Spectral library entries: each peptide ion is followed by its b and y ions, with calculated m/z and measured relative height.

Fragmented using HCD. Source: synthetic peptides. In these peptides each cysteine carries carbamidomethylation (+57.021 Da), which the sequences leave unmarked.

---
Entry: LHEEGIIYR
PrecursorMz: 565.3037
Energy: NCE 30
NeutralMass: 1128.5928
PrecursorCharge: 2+
mz_values: [175.119,251.150,338.182,380.193,451.266,508.762,564.350,566.257,621.372,679.341,750.414,792.425,879.457,955.488,1016.516]
intensity_values: [74,660,37,157,52,999,22,24,198,39,323,13,883,3,22]
ann: ["y1","b2","y2","b3","y3","y8++","y4","b5","y5","b6","y6","b7","y7","b8","y8"]

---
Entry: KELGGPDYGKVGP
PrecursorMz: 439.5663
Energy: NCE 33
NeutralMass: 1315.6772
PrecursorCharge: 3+
mz_values: [116.071,173.092,243.140,258.145,272.160,310.674,349.179,371.229,400.255,416.714,428.250,457.277,485.272,530.277,582.325,601.314,620.340,697.352,735.367]
intensity_values: [308,221,24,80,131,79,121,155,130,103,103,808,999,16,13,15,247,486,99]
ann: ["y1","y2","b5++","b2","y3","y6++","b7++","b3","y4","y8++","b4","y5","b5","y11++","b6","b12++","y6","b7","y7"]

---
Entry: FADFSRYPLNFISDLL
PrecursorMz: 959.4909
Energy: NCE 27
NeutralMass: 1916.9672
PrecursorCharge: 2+
mz_values: [132.102,219.113,245.186,334.140,360.213,447.245,481.208,492.732,549.274,560.329,568.240,606.296,679.830,707.397,724.341,736.372,779.888,837.402,887.405,893.944,984.457,1031.577,1097.542,1211.584,1350.742,1358.653,1437.774,1471.737,1558.769,1673.796]
intensity_values: [16,120,258,181,29,70,28,17,55,45,16,542,999,28,276,215,103,234,471,82,34,56,284,487,31,381,45,283,53,149]
ann: ["y1","b2","y2","b3","y3","y4","b4","b8++","b9++","y5","b5","b10++","b11++","y6","b6","b12++","b13++","b14++","b7","b15++","b8","y9","b9","b10","y11","b11","y12","b12","b13","b14"]

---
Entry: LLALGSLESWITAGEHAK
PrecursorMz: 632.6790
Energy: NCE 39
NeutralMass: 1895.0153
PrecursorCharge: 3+
mz_values: [147.113,218.150,227.175,298.213,355.209,484.251,541.273,550.280,612.310,713.358,826.442,1012.521,1099.553,1228.596,1485.733]
intensity_values: [229,44,986,501,316,112,382,53,391,999,565,212,363,161,47]
ann: ["y1","y2","b2","b3","y3","y4","y5","y10++","y6","y7","y8","y9","y10","y11","y14"]

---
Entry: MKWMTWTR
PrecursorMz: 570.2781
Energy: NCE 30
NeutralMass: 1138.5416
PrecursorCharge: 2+
mz_values: [175.119,260.143,276.167,432.698,440.710,446.222,462.246,504.758,563.294,577.263,678.310,694.334,864.390,880.413,965.437,1008.508]
intensity_values: [35,170,18,3,5,117,41,154,141,22,5,325,10,999,3,62]
ann: ["y1","b2","y2","b6++","y6++","b3","y3","y7++","y4","b4","b5","y5","b6","y6","b7","y7"]

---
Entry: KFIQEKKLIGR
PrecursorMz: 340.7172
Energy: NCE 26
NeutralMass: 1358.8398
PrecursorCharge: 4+
mz_values: [173.116,175.119,229.658,232.140,276.171,293.705,324.538,345.224,357.753,362.233,389.255,411.256,422.274,451.777,458.309,486.303,542.846,586.404,714.498,774.451]
intensity_values: [57,217,32,999,63,49,161,639,139,474,114,840,146,43,289,428,296,190,28,44]
ann: ["y3++","y1","y4++","y2","b2","y5++","y8+++","y3","y6++","y9+++","b3","y10+++","y7++","b7++","y4","y8++","y9++","y5","y6","b6"]

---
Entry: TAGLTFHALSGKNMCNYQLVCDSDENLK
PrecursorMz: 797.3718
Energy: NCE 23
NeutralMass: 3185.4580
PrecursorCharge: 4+
mz_values: [147.113,173.092,230.114,260.197,343.198,374.240,400.208,456.751,490.703,503.282,540.237,568.605,596.779,618.309,622.959,665.645,703.340,705.341,715.366,728.373,736.363,742.340,795.382,820.368,820.372,852.403,933.935,980.399,997.964,1005.465,1054.506,1079.467,1104.040,1192.551,1194.535]
intensity_values: [54,212,44,29,46,32,15,15,373,54,180,57,69,60,131,391,256,190,25,20,45,36,40,346,346,158,188,999,551,93,461,329,164,174,39]
ann: ["y1","b2","b3","y2","b4","y3","b8++","b9++","y8++","y4","y9++","b16+++","y10++","y5","b17+++","b18+++","b19+++","y6","b14++","b7","b20+++","y12++","b15++","y7","y21+++","b16++","b17++","y8","b18++","y26+++","b19++","y9","b20++","y10","y20++"]

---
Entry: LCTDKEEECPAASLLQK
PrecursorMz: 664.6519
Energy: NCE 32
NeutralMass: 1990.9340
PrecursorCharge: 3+
mz_values: [147.113,274.122,275.171,375.170,388.255,414.253,490.197,494.268,501.340,503.213,588.372,659.409,730.446,747.334,751.880,809.393,827.499,859.917,876.377,939.932,987.529,1005.419,1116.572,1165.450,1374.657]
intensity_values: [194,309,148,40,166,440,34,98,66,50,206,392,267,38,59,35,999,154,109,121,104,223,61,139,29]
ann: ["y1","b2","y2","b3","y3","y8++","b4","y9++","y4","b8++","y5","y6","y7","b6","y13++","y14++","y8","y15++","b7","y16++","y9","b8","y10","b9","y12"]

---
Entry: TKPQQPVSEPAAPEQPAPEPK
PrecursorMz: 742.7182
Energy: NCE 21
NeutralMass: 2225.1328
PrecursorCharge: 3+
mz_values: [230.150,244.166,319.679,340.690,383.708,390.224,433.740,470.261,496.756,498.261,532.275,541.298,546.788,567.793,582.306,583.320,616.320,617.825,638.351,666.351,680.373,680.841,724.357,730.873,766.409,779.441,794.902,822.417,843.428,866.473,878.947,886.447,895.452,927.473,992.505,995.516,999.002,1063.542,1134.579,1163.605,1231.632,1234.643,1447.706,1588.797]
intensity_values: [80,69,21,4,9,9,8,63,999,88,210,9,64,7,223,93,541,574,250,20,5,24,15,38,71,52,130,65,8,25,50,6,33,6,841,296,88,89,38,85,84,386,10,5]
ann: ["b2","y2","y6++","b6++","y7++","b7++","b8++","y4","y9++","b9++","y10++","y5","b10++","y11++","b11++","b5","y12++","b12++","y6","b13++","b6","y13++","y14++","b14++","y7","b7","b15++","y16++","b16++","b8","b17++","y17++","y8","b18++","y9","b9","y19++","y10","y11","b11","y12","b12","y14","b15"]

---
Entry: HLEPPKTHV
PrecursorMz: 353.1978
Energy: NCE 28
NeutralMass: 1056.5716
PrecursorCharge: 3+
mz_values: [118.086,251.150,255.145,291.174,339.700,351.700,356.193,380.193,402.224,460.764,470.754,477.246,484.288,574.298,581.341,678.393,803.441]
intensity_values: [301,999,359,148,818,15,348,849,46,19,313,247,265,24,616,284,39]
ann: ["y1","b2","y2","y5++","y6++","b6++","y3","b3","b7++","y8++","b8++","b4","y4","b5","y5","y6","b7"]

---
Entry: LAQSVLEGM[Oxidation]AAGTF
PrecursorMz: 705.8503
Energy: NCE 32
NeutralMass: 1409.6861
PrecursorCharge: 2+
mz_values: [166.086,185.128,267.134,313.187,324.155,400.219,499.287,612.372,670.286,741.414,798.436,945.471,1016.508]
intensity_values: [999,233,451,268,91,230,159,82,80,65,145,89,150]
ann: ["y1","b2","y2","b3","y3","b4","b5","b6","y7","b7","b8","b9","b10"]

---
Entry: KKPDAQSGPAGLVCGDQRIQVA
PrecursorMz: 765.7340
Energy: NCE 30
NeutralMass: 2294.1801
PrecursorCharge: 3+
mz_values: [129.102,189.123,257.197,455.243,490.762,519.272,523.756,540.314,575.814,586.367,625.349,668.373,705.364,714.426,733.875,742.388,812.426,886.474,933.468,980.516,990.010,1037.537,1046.505,1054.039,1145.573,1150.621,1249.690]
intensity_values: [979,140,107,42,129,306,70,53,619,69,382,94,124,374,294,57,101,475,92,94,98,173,999,232,274,270,96]
ann: ["b2++","y2","b2","b9++","b10++","b11++","y9++","b5","b12++","y5","b13++","b6","b14++","y6","b15++","y14++","b8","y8","b18++","b10","b19++","b11","y9","b20++","y10","b12","b13"]

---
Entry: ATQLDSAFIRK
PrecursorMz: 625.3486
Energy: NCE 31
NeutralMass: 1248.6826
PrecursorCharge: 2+
mz_values: [147.113,173.092,301.151,303.214,361.221,414.235,416.298,418.735,475.277,529.262,539.306,552.296,563.366,589.830,634.404,687.331,721.436,834.399,836.462,947.483,949.547,1077.605,1103.584,1178.653]
intensity_values: [49,123,236,120,41,77,81,32,39,42,190,13,184,189,173,11,608,13,999,5,756,228,19,11]
ann: ["y1","b2","b3","y2","y6++","b4","y3","y7++","y8++","b5","y9++","b10++","y4","y10++","y5","b7","y6","b8","y7","b9","y8","y9","b10","y10"]